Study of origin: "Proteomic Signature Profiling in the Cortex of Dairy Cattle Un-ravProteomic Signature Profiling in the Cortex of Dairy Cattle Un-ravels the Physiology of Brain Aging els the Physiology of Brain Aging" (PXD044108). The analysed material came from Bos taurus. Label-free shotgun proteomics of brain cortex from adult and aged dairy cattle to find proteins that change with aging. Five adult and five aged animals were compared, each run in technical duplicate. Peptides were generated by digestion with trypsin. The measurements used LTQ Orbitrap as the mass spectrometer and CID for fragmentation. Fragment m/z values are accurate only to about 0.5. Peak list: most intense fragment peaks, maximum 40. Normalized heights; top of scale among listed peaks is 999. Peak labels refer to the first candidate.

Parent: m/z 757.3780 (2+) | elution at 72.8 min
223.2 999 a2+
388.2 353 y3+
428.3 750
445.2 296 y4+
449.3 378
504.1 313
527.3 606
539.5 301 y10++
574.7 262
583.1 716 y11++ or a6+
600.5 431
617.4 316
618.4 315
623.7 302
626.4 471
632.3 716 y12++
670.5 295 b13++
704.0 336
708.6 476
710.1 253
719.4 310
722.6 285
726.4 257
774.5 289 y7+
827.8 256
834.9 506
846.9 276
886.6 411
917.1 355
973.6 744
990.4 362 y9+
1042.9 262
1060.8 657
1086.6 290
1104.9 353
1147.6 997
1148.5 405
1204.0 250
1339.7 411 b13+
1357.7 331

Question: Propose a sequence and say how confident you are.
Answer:
- SYVSSSEMVVGGRR (very high)

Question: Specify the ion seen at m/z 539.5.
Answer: The annotation at m/z 539.5 is y10++, which stands for the last 10 residues (SSEMVVGGRR), charge 2+.

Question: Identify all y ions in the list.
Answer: y3, y4, y7, y9, y10 and y12.

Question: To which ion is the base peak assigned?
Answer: The ion observed at m/z 223.2 is a2+. It represents the first 2 residues (SY), charge 1+, minus CO.

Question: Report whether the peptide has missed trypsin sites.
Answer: 1 found, after R13.